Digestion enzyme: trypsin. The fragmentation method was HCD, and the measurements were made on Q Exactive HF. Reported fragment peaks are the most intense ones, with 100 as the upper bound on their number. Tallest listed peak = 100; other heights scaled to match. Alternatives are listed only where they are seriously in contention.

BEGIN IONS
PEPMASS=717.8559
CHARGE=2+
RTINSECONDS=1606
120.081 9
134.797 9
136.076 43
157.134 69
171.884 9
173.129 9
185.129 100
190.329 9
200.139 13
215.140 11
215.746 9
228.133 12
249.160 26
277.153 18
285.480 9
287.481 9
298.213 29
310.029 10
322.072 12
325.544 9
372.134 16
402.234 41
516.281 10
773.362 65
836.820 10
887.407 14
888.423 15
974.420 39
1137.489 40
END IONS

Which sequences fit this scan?
AILYSNPC[Carbamidomethyl]NPTGK - 0.99

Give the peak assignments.
136.076  imm(Y)
157.134  a2
185.129  b2
249.160  internal LY-CO
277.153  internal LY
298.213  b3
372.134  internal NPC[Carbamidomethyl]
402.234  y4
516.281  y5
773.362  y7
887.407  y8
974.420  y9
1137.489  y10

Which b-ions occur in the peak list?
b2 and b3.

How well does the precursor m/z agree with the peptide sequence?
With a calculated m/z of 717.8559, the error comes to 0.0 ppm.

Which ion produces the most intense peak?
The ion b2 accounts for m/z 185.129: the first 2 residues (AI), charge 1+.

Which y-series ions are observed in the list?
y4, y5, y7, y8, y9 and y10.